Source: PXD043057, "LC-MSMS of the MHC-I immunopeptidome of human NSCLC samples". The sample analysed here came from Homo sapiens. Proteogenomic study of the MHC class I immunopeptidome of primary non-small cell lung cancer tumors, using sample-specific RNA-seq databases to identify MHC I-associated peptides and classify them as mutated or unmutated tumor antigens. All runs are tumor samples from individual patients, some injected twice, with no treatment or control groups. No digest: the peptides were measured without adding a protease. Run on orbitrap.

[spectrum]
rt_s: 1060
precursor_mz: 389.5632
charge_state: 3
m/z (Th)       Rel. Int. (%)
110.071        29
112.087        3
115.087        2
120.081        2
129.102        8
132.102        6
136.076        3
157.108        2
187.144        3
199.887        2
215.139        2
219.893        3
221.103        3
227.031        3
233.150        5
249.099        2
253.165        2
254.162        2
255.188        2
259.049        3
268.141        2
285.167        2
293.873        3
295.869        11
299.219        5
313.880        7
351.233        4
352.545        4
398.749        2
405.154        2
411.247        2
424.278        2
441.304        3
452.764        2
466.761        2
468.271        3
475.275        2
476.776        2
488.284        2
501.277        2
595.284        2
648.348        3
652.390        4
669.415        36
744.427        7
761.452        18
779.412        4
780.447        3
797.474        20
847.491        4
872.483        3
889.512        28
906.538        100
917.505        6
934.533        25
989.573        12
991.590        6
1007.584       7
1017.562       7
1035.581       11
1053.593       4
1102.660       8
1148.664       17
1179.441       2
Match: RRKIDQHTL (prob. 0.99)
Mods: none
Molecular formula: C49H87N19O14
Calculated monoisotopic mass: 1165.6680 Da
Organism: Homo sapiens
Neutral mass: 1165.668 Da
Assignments:
y1	132.102
y2	233.150
b2^2+	157.108
b3	441.304
b5	669.415
b6	797.474
b7	934.533
b8	1035.581
y2-H2O	215.139
y5-H2O	595.284
b3-NH3	424.278
b5-NH3	652.390
b6-NH3	780.447
b7-NH3	917.505
b8-H2O	1017.562
a7	906.538
a8	1007.584
imm(H)	110.071
imm(R-NH3)	112.087